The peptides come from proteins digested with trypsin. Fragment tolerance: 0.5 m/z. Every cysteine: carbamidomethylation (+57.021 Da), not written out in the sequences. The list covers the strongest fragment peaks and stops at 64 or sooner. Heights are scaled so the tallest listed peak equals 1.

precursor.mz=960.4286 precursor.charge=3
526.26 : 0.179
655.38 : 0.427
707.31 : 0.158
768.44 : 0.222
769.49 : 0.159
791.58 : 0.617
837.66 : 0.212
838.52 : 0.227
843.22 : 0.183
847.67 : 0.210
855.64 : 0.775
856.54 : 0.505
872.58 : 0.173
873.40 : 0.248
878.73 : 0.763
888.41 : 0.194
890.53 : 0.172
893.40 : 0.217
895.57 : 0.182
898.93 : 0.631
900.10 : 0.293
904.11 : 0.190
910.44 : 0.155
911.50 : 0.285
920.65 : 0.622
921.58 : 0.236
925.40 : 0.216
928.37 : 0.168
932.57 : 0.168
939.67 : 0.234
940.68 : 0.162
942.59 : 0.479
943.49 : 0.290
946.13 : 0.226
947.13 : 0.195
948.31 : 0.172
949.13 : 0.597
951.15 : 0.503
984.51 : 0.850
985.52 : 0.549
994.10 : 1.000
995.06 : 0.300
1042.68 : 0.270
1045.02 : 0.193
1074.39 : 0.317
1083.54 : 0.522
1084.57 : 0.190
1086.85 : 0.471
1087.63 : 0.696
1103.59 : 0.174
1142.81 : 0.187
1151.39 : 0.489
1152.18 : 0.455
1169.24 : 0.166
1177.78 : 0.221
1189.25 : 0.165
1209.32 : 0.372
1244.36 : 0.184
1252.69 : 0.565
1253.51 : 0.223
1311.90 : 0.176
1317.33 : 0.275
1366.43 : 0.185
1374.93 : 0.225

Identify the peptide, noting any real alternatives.
MDESDEWFEEKQNQVESLETHLR
P(correct): 0.99

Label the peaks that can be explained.
y16(2+) at 994.10, y8 at 984.51, y7 at 855.64, y21(3+) at 878.73, b14(2+) at 898.93, y15(2+) at 920.65, y13(2+) at 791.58, y20(2+) at 1252.69, y8 iso1 at 985.52, y9 at 1083.54, y7 iso1 at 856.54, y18(2+) or b9-18 at 1151.39, y17(2+) at 1086.85, y5 at 655.38, y19(2+) at 1209.32, y21(2+) at 1317.33, y7-17 at 838.52, y22(2+) at 1374.93, y6 at 768.44, b19(2+) at 1177.78, b7 at 893.40, y9 iso1 at 1084.57, y4 at 526.26, b6 at 707.31

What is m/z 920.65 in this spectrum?
The peak at m/z 920.65 belongs to y15(2+), i.e. the last 15 residues (EEKQNQVESLETHLR), charge 2+.

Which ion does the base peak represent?
The identity of the m/z 994.10 peak is y16(2+): the last 16 residues (FEEKQNQVESLETHLR), charge 2+.

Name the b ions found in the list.
b6, b7, b14 and b19.